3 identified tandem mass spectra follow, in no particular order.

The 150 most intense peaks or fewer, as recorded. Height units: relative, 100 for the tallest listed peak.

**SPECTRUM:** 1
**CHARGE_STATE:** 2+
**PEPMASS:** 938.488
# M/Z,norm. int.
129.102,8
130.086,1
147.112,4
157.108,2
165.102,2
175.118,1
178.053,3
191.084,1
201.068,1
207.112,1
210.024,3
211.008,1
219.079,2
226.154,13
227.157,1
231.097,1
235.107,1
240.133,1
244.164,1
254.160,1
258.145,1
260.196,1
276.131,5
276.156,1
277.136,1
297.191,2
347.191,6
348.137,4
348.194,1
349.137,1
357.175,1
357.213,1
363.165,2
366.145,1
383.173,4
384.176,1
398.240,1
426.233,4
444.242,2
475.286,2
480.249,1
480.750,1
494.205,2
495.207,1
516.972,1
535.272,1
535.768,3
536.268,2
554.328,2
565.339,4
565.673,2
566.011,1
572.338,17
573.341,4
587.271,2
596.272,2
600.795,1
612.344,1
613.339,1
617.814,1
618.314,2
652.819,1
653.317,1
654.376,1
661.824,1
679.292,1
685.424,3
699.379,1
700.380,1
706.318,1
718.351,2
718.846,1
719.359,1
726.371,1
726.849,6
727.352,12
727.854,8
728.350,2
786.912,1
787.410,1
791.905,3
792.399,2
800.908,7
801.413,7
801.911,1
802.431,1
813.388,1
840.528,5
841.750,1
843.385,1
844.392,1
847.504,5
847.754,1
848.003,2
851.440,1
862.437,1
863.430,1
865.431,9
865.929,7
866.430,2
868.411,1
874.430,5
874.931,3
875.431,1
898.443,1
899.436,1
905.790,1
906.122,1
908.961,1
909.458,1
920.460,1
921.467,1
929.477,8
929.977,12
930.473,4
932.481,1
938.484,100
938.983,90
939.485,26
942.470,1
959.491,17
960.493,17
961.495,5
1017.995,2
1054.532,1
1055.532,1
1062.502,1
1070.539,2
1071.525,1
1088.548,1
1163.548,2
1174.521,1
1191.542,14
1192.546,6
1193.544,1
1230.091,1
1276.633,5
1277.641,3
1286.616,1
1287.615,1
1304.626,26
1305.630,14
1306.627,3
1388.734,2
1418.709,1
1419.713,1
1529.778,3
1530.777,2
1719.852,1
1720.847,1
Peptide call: RPFLASEC[+57.0215]TELPKAEK (prob. 99%)
Modifications: carbamidomethylation on C8
Elemental formula: C82H134N22O26S
Explained intensity: 66%
Bonds covered: 9 of 15
Protein: Pre-mRNA-splicing factor ISY1 homolog (Isy1, Q69ZQ2)
Observed mass: 1874.961 Da
Residues whose order the peaks leave open: F3-T9
Identified fragments: {"129.102": "y1-H2O", "130.086": "y1-NH3", "147.112": "y1", "254.160": "b2", "258.145": "y2-H2O", "276.156": "y2", "297.191": "PKA internal", "347.191": "y3", "348.194": "y3 13C", "426.233": "PKAE internal", "475.286": "y4", "554.328": "y5-H2O", "572.338": "y5", "573.341": "y5 13C", "587.271": "b10-H2O++", "596.272": "b10++", "652.819": "b11++", "653.317": "b11++ 13C", "654.376": "b6-H2O", "685.424": "y6", "791.905": "b14-H2O++", "792.399": "b14-H2O++ 13C", "800.908": "b14++", "801.413": "b14++ 13C", "801.911": "b14++ 13C2", "865.431": "b15++", "865.929": "b15++ 13C", "866.430": "b15++ 13C2", "929.477": "p-H2O++", "929.977": "p-NH3++", "930.473": "p-NH3++ 13C", "938.484": "p++", "938.983": "p++ 13C", "939.485": "p++ 13C2", "1062.502": "b9", "1163.548": "a10", "1174.521": "b10-NH3", "1191.542": "b10", "1192.546": "b10 13C", "1193.544": "b10 13C2", "1276.633": "a11", "1277.641": "a11 13C", "1286.616": "b11-H2O", "1287.615": "b11-H2O 13C", "1304.626": "b11", "1305.630": "b11 13C", "1306.627": "b11 13C2", "1529.778": "b13", "1530.777": "b13 13C", "1719.852": "y15", "1720.847": "y15 13C"}

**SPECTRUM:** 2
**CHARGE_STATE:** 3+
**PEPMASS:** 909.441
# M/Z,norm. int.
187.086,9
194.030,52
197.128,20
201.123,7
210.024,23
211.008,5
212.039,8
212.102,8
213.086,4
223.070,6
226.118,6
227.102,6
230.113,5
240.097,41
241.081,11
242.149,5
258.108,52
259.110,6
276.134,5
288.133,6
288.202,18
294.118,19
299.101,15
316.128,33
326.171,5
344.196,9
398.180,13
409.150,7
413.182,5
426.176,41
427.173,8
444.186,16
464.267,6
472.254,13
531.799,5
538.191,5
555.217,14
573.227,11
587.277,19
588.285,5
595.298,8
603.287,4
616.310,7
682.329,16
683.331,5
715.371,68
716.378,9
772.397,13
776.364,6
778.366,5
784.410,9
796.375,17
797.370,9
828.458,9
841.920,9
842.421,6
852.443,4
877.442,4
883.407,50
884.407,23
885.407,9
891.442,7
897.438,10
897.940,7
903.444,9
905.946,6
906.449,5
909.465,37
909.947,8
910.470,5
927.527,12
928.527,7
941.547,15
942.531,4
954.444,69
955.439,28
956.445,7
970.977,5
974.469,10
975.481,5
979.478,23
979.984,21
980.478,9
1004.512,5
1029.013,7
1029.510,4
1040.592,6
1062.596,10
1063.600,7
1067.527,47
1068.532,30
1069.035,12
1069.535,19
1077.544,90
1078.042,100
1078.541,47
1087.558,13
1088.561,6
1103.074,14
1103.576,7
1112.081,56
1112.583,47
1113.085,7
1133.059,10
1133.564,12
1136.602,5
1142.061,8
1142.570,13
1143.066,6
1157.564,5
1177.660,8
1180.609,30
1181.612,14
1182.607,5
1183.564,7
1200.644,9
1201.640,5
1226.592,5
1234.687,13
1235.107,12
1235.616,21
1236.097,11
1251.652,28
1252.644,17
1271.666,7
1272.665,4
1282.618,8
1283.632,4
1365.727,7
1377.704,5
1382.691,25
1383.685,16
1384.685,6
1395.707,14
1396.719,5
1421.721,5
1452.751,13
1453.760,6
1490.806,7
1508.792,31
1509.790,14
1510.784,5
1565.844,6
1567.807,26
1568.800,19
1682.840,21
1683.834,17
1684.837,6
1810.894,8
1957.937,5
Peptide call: EQWEPVFQDGKMALLASNSC[+57.0215]FIR (prob. 99%)
Modifications: carbamidomethylation on C20
Elemental formula: C121H184N32O36S2
Explained intensity: 63%
Bonds covered: 18 of 22
Protein: Protein FRG1 (Frg1, P97376)
Observed mass: 2725.301 Da
Residues whose order the peaks leave open: E1-Q2, G10-K11, C20-F21, I22-R23
Identified fragments: {"197.128": "PV internal", "227.102": "EP internal", "230.113": "a2", "240.097": "b2-H2O", "241.081": "b2-NH3", "258.108": "b2", "259.110": "b2 13C", "276.134": "FQ internal", "288.133": "WE-CO internal", "288.202": "y2", "316.128": "WE internal", "326.171": "EPV internal", "344.196": "PVF internal", "413.182": "WEP internal", "426.176": "b3-H2O", "427.173": "b3-H2O 13C", "444.186": "b3", "472.254": "PVFQ internal", "555.217": "b4-H2O", "573.227": "b4", "587.277": "PVFQD internal", "588.285": "PVFQD internal 13C", "595.298": "y4", "682.329": "y5", "683.331": "y5 13C", "778.366": "y6-H2O", "784.410": "y14++", "796.375": "y6", "797.370": "y6 13C", "841.920": "y15++", "842.421": "y15++ 13C", "883.407": "y7", "884.407": "y7 13C", "885.407": "y7 13C2", "897.438": "y16-NH3++", "897.940": "y16-NH3++ 13C", "903.444": "p-H2O+++", "905.946": "y16++", "906.449": "y16++ 13C", "954.444": "y8", "955.439": "y8 13C", "956.445": "y8 13C2", "970.977": "y17-NH3++", "979.478": "y17++", "979.984": "y17++ 13C", "980.478": "y17++ 13C2", "1029.013": "y18++", "1029.510": "y18++ 13C", "1067.527": "y9", "1068.532": "y9 13C", "1069.535": "y9 13C2", "1077.544": "y19++", "1078.042": "y19++ 13C", "1078.541": "y19++ 13C2", "1133.059": "y20-H2O++", "1133.564": "y20-H2O++ 13C", "1142.061": "y20++", "1142.570": "y20++ 13C", "1143.066": "y20++ 13C2", "1180.609": "y10", "1181.612": "y10 13C", "1182.607": "y10 13C2", "1226.592": "y21-NH3++", "1235.107": "y21++", "1235.616": "y21++ 13C", "1236.097": "y21++ 13C2", "1251.652": "y11", "1252.644": "y11 13C", "1382.691": "y12", "1383.685": "y12 13C", "1384.685": "y12 13C2", "1567.807": "y14", "1568.800": "y14 13C", "1682.840": "y15", "1683.834": "y15 13C", "1684.837": "y15 13C2", "1810.894": "y16", "1957.937": "y17"}

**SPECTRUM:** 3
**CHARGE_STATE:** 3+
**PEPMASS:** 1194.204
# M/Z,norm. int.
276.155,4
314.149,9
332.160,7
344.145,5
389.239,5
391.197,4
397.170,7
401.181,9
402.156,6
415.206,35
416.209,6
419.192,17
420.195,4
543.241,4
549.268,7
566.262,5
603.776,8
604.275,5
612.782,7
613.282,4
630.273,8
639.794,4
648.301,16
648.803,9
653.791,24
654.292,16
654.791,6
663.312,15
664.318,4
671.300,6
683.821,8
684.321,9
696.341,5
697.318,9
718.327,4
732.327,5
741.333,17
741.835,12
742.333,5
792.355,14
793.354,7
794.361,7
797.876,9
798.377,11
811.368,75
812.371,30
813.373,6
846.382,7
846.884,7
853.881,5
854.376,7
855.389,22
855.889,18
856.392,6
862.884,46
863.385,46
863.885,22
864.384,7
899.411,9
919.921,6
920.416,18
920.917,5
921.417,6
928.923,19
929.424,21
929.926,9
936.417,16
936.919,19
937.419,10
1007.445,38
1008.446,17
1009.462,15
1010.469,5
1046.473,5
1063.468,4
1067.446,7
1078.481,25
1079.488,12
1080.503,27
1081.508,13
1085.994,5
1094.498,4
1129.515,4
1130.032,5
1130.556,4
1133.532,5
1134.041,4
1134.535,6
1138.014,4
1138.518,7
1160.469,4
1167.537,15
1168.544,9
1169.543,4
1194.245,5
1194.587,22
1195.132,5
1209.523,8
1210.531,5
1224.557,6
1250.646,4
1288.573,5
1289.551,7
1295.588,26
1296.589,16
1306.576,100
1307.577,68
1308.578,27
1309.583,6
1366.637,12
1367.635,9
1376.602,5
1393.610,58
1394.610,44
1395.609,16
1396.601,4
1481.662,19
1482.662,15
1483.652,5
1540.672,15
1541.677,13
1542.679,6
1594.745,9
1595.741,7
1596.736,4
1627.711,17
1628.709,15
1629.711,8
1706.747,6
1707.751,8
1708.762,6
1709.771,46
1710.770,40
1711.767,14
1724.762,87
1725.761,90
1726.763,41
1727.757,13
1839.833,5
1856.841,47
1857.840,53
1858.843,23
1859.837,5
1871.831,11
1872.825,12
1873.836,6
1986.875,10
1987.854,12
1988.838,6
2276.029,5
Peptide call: NSGRPPSDPTASGAADLDFPSFSPMASQENC[+57.0215]LEK (prob. 99%)
Modifications: carbamidomethylation on C31
Elemental formula: C150H230N42O56S2
Explained intensity: 91%
Bonds covered: 26 of 33
Protein: BRD4-interacting chromatin-remodeling complex-associated protein-like (Bicral, Q8CHH5)
Observed mass: 3579.590 Da
Residues whose order the peaks leave open: N1-R4, P5-S7, P9-T10, E33-K34
Identified fragments: {"276.155": "y2", "332.160": "y5++", "344.145": "DLD internal", "389.239": "y3", "397.170": "PPSD internal", "415.206": "b4", "416.209": "b4 13C", "419.192": "PSFS internal", "420.195": "PSFS internal 13C", "549.268": "y4", "603.776": "b13-H2O++", "604.275": "b13-H2O++ 13C", "612.782": "b13++", "613.282": "b13++ 13C", "639.794": "b14-NH3++", "648.301": "b14++", "648.803": "b14++ 13C", "653.791": "y11++", "654.292": "y11++ 13C", "654.791": "y11++ 13C2", "663.312": "y5", "664.318": "y5 13C", "683.821": "b15++", "684.321": "b15++ 13C", "696.341": "b7", "732.327": "b16-H2O++", "741.333": "b16++", "741.835": "b16++ 13C", "742.333": "b16++ 13C2", "792.355": "y6", "793.354": "y6 13C", "794.361": "y6 13C2", "797.876": "b17++", "798.377": "b17++ 13C", "811.368": "b8", "812.371": "b8 13C", "813.373": "b8 13C2", "846.382": "b18-H2O++", "846.884": "b18-H2O++ 13C", "853.881": "y15-H2O++", "854.376": "y15-NH3++", "855.389": "b18++", "855.889": "b18++ 13C", "856.392": "b18++ 13C2", "862.884": "y15++", "863.385": "y15++ 13C", "863.885": "y15++ 13C2", "864.384": "y15++ 13C3", "919.921": "b19-H2O++", "920.416": "y7", "921.417": "y7 13C", "928.923": "b19++", "929.424": "b19++ 13C", "929.926": "b19++ 13C2", "936.417": "y16++", "936.919": "y16++ 13C", "937.419": "y16++ 13C2", "1007.445": "y8", "1008.446": "y8 13C", "1009.462": "b10", "1010.469": "b10 13C", "1078.481": "y9", "1079.488": "y9 13C", "1080.503": "b11", "1081.508": "b11 13C", "1085.994": "b22-NH3++", "1094.498": "b22++", "1138.014": "b23++", "1138.518": "b23++ 13C", "1167.537": "b12", "1168.544": "b12 13C", "1169.543": "b12 13C2", "1209.523": "y10", "1210.531": "y10 13C", "1224.557": "b13", "1288.573": "y11-H2O", "1289.551": "y11-NH3", "1295.588": "b14", "1296.589": "b14 13C", "1306.576": "y11", "1307.577": "y11 13C", "1308.578": "y11 13C2", "1309.583": "y11 13C3", "1366.637": "b15", "1367.635": "b15 13C", "1393.610": "y12", "1394.610": "y12 13C", "1395.609": "y12 13C2", "1396.601": "y12 13C3", "1481.662": "b16", "1482.662": "b16 13C", "1483.652": "b16 13C2", "1540.672": "y13", "1541.677": "y13 13C", "1542.679": "y13 13C2", "1594.745": "b17", "1595.741": "b17 13C", "1596.736": "b17 13C2", "1627.711": "y14", "1628.709": "y14 13C", "1629.711": "y14 13C2", "1706.747": "y15-H2O", "1707.751": "y15-H2O 13C", "1708.762": "y15-H2O 13C2", "1709.771": "b18", "1710.770": "b18 13C", "1711.767": "b18 13C2", "1724.762": "y15", "1725.761": "y15 13C", "1726.763": "y15 13C2", "1727.757": "y15 13C3", "1856.841": "b19", "1857.840": "b19 13C", "1858.843": "b19 13C2", "1859.837": "b19 13C3", "1871.831": "y16", "1872.825": "y16 13C", "1873.836": "y16 13C2"}

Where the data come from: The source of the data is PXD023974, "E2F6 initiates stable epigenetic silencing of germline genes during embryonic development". The sample derives from Mus musculus. The study asks how the transcription factor E2F6, a PRC1.6 subunit, targets DNA methylation silencing to germline genes in early mouse embryonic development. For the proteomics part, anti-HA immunoprecipitations from nuclear extracts of mouse embryonic stem cells stably expressing 3xHA-E2F6 were compared with immunoprecipitations from untransfected control cells to identify E2F6 interaction partners. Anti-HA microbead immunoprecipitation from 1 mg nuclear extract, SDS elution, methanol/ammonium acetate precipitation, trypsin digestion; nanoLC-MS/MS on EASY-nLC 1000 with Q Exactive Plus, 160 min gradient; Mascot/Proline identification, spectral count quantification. Instrument for these spectra: Q Exactive Plus.